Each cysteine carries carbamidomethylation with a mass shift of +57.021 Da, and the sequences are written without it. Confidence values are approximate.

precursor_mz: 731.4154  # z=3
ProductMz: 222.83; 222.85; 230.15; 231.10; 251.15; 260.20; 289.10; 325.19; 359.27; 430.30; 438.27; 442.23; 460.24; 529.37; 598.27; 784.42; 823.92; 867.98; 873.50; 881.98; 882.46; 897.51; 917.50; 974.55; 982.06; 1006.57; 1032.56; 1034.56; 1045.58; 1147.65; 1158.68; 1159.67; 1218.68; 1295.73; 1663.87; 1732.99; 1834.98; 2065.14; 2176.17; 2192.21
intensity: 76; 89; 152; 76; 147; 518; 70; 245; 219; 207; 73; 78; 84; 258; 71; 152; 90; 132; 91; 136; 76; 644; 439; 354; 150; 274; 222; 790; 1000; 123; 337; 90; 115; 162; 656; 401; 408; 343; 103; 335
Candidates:
1. KTETPVQLHLATTQDVAVLK: 99%
Modified residues: none
Elemental formula: C97H166N26O31
Theoretical neutral mass: 2191.2212 Da
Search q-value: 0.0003
Measured neutral mass: 2191.224 Da
Identified fragments: [(230.15, "b2"), (231.10, "internal TE"), (251.15, "internal LH"), (260.20, "y2"), (325.19, "internal PVQ"), (359.27, "y3"), (430.30, "y4"), (438.27, "internal PVQL"), (442.23, "b4-H2O"), (460.24, "b4"), (529.37, "y5"), (784.42, "b7"), (823.92, "b15-NH3^2"), (873.50, "y8"), (881.98, "b16^2"), (897.51, "b8"), (917.50, "b17^2"), (974.55, "y9"), (982.06, "y18^2"), (1006.57, "a9"), (1032.56, "y19^2"), (1034.56, "b9"), (1045.58, "y10"), (1147.65, "b10"), (1158.68, "y11"), (1218.68, "b11"), (1295.73, "y12"), (1663.87, "b15"), (1732.99, "y16")]

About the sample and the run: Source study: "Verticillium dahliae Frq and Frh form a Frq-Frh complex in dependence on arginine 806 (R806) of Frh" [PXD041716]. Sample: Verticillium dahliae JR2. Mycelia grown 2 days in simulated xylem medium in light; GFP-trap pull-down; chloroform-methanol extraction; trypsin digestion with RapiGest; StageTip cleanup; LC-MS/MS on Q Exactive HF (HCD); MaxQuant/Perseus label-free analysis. Experimental condition: strain: JR2; material: mycelium; medium: simulated xylem medium; time: 2 days; extract: GFP pull-down eluate. Cleavage enzyme: trypsin. Measured on Q Exactive HF. Multiply charged fragments may be listed at their singly charged m/z, since the data were charge-deconvoluted.